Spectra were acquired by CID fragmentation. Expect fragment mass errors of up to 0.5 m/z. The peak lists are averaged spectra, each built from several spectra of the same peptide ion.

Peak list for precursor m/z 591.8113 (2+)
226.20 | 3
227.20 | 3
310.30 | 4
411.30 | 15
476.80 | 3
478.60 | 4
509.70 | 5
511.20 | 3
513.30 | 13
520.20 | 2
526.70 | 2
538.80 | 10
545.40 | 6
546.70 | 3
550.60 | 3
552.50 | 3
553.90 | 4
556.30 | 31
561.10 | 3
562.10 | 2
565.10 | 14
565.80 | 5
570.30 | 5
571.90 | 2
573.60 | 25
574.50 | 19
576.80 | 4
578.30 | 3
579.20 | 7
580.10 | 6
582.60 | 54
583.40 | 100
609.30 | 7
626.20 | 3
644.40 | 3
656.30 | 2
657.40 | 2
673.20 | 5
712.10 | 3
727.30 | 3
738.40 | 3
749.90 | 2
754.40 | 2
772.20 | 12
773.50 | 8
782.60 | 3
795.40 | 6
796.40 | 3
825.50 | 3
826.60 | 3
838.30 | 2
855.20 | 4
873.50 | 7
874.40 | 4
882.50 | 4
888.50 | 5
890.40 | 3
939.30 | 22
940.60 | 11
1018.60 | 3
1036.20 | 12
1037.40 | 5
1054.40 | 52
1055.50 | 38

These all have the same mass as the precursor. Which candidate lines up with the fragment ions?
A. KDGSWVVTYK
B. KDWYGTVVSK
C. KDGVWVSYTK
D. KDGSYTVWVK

Choice A (KDGSWVVTYK).

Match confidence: 99%
Peak labels:
y3	411.30
b5-H2O	556.30
prec-H2O(2+)	582.60
y5	609.30
b6-NH3	656.30
b6	673.20
b7-H2O	754.40
b7	772.20
y6	795.40
y6 iso1	796.40
b8	873.50
b8 iso1	874.40
y7	882.50
y8	939.30
b9	1036.20
y9	1054.40
y9 iso1	1055.50